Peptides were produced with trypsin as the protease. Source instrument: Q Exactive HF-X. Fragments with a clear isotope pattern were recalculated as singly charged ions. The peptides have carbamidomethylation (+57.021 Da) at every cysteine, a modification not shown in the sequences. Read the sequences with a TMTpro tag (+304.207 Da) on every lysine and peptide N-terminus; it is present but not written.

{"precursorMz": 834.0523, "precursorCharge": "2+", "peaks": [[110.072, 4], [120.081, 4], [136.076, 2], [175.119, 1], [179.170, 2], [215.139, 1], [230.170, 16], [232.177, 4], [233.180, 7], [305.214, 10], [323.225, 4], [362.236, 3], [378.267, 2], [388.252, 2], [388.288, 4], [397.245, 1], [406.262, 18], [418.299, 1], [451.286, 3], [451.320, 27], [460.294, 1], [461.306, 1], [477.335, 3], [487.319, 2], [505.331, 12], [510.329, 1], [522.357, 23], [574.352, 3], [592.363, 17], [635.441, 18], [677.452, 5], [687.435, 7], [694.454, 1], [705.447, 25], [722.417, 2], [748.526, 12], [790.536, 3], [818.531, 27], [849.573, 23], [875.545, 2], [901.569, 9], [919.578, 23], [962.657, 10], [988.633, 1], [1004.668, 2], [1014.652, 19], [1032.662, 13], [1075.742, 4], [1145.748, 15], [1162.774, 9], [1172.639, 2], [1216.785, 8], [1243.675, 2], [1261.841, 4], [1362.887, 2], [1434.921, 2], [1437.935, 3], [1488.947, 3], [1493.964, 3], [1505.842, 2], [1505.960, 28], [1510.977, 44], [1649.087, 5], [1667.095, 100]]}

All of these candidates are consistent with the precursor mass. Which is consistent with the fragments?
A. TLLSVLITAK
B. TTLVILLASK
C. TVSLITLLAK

(C)
The b and y ions that match come to 8 for A, 4 for B and 18 for C.

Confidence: confident, 99%
Peak identities: 1667.095 prec; 818.531 b_5; 451.320 y_1; 705.447 b_4; 522.357 y_2; 919.578 b_6; 849.573 y_5; 1014.652 b_7-H2O; 406.262 b_1; 635.441 y_3; 592.363 b_3; 1145.748 b_8; 1032.662 b_7; 505.331 b_2; 748.526 y_4; 305.214 intact tag; 962.657 y_6; 901.569 b_6-H2O; 1162.774 y_8; 1216.785 b_9; 687.435 b_4-H2O; 677.452 a_4; 1261.841 y_9; 1075.742 y_7; 790.536 a_5; 574.352 b_3-H2O; 477.335 a_2; 1004.668 a_7; 487.319 b_2-H2O; 378.267 a_1; 215.139 int. IT